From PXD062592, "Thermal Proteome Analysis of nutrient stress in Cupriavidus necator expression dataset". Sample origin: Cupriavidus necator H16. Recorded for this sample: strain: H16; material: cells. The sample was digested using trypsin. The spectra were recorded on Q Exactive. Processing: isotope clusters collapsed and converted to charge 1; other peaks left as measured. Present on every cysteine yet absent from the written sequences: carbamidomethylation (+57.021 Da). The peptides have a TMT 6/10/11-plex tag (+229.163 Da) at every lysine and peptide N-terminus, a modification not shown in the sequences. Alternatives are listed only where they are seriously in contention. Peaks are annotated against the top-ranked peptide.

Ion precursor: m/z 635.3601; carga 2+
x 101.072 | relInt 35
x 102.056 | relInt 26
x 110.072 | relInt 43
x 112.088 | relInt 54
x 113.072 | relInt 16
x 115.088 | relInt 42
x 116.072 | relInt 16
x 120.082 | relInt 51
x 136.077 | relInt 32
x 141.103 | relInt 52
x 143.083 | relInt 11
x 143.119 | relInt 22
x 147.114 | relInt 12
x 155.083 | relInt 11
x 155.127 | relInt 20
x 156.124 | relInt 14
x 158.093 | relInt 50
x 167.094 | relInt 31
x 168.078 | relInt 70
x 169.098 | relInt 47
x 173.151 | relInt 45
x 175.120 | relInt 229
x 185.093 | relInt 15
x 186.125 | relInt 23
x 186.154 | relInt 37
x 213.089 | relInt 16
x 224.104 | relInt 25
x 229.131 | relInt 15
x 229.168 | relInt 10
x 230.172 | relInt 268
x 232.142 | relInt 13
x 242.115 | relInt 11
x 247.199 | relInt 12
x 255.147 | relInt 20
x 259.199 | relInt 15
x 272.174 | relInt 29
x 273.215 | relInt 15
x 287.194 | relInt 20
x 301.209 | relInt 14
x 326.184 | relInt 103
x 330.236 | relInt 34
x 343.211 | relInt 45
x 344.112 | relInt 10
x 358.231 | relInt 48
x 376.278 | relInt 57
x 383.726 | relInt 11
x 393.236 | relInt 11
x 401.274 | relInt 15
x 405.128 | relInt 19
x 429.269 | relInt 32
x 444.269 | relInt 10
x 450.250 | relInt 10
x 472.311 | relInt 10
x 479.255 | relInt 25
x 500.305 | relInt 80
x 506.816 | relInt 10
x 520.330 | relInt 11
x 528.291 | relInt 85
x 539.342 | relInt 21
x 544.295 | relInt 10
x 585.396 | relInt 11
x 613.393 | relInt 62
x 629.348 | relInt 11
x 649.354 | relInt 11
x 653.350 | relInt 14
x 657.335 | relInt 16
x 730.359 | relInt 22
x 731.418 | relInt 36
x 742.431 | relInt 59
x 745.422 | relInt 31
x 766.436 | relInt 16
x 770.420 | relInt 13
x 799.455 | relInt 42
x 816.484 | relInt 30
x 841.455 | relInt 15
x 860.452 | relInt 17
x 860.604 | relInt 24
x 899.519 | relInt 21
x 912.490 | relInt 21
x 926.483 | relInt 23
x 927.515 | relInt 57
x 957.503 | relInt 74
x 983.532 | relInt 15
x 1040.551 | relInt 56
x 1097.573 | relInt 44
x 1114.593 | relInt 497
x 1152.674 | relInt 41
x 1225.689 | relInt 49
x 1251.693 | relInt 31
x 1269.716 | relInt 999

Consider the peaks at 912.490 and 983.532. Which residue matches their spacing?
A gap of 71.042 fits alanine (A), residue mass 71.037.

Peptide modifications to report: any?
Negative.

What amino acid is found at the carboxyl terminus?
R = arginine.

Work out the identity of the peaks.
175.120,y1 +R
343.211,y3 +PA
528.291,y5 +GQ
657.335,y6 +E
770.420,y7 +L
841.455,y8 +A
912.490,y9 +A
983.532,y10 +A
287.194,b1 +G
358.231,b2 +A
429.269,b3 +A
500.305,b4 +A
613.393,b5 +L
742.431,b6 +E
799.455,b7 +G
927.515,b8 +Q
158.093,y1-17
229.131,y2-17
326.184,y3-17
259.199,a1
330.236,a2
401.274,a3
472.311,a4
585.396,a5
899.519,a8
1269.716,precursor
101.072,immonium Q
102.056,immonium E
112.088,immonium R-17
230.172,intact tag

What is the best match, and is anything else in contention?
GAAALEGQPAR
Reliability: 99%

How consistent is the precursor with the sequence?
By calculation the m/z is 635.3593, which means an error of +1.3 ppm.